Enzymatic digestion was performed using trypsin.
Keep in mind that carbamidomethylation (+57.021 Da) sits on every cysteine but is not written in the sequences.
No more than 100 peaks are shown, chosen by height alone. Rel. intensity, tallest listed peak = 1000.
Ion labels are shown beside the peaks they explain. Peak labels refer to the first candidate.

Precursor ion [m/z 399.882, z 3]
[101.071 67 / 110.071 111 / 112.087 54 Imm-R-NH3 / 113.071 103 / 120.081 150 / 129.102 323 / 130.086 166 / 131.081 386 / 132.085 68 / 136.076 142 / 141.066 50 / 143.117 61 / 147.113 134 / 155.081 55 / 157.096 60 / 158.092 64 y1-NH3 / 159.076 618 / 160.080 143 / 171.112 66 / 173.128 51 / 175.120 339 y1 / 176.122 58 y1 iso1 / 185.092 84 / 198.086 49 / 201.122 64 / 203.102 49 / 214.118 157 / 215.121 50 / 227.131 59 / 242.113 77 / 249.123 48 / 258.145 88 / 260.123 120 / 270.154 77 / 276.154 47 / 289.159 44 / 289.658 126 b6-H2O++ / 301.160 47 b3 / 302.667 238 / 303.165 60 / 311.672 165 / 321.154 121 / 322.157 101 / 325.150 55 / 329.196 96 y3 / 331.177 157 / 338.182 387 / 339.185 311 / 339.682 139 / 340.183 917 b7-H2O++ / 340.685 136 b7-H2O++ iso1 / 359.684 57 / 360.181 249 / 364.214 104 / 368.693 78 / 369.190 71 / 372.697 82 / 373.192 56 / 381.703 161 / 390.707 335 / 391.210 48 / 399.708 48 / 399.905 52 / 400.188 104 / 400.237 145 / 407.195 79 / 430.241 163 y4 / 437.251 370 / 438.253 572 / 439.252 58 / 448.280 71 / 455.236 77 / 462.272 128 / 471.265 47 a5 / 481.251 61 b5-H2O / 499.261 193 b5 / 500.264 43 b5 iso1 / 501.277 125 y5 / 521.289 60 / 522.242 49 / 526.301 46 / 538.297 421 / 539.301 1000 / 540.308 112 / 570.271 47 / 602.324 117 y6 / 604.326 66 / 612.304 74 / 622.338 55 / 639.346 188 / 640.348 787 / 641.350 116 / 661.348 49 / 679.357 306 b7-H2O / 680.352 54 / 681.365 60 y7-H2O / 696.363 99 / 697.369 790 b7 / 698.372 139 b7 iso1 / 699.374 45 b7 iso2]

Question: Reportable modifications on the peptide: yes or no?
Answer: No.

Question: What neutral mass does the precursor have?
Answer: Subtract 1.00728 from the m/z and multiply the result by 3: 1196.624 Da.

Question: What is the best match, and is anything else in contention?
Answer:
1. SRGPTPTATGPR	99%

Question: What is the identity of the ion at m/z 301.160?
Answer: Identity of m/z 301.160: b3 - the first 3 residues (SRG), charge 1+.

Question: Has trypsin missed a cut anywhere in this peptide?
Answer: 1 missed: after R2.